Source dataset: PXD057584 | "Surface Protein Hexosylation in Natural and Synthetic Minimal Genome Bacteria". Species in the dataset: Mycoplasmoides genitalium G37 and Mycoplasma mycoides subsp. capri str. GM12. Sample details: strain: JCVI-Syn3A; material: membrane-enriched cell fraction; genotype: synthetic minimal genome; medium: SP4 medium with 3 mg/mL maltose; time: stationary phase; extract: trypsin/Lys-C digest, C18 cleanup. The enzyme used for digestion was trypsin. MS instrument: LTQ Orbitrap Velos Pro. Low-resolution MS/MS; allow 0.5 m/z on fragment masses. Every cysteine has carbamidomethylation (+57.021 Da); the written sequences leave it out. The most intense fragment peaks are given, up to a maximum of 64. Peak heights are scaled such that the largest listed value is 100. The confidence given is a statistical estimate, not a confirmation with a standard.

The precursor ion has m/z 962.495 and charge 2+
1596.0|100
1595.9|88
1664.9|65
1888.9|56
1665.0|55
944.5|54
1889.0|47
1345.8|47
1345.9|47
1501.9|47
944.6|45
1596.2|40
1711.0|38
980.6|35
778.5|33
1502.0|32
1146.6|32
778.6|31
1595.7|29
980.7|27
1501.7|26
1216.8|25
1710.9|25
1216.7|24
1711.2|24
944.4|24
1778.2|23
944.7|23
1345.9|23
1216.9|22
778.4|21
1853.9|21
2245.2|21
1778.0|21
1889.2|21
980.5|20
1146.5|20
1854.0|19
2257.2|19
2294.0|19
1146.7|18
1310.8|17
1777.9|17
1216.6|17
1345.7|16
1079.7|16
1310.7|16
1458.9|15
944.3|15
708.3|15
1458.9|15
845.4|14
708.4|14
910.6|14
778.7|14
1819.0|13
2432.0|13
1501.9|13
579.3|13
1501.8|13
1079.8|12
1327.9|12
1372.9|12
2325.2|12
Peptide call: NVDHIEHVSDLLEYLK
Estimated confidence: very high, 99%
Formula: C86H134N22O28; Monoisotopic mass: 1922.9738 Da; Matched intensity: 34%; Backbone bonds with an ion: 12 of 15; From protein: thioredoxin-dependent peroxiredoxin (TS59_0054, A0AAE2EJN1); Stretches of unproven order: N1-V2, S9-D10
Annotated peaks:
778.5: y6
980.6: y8
1079.7: y9
1216.8: y10
1345.8: y11
1458.9: y12
1596.0: y13
1711.0: y14
579.3: b5
708.3: b6
845.4: b7
944.5: b8
1146.6: b10
1372.9: b12
1501.9: b13
1664.9: b14
1778.2: b15
1327.9: y11-H2O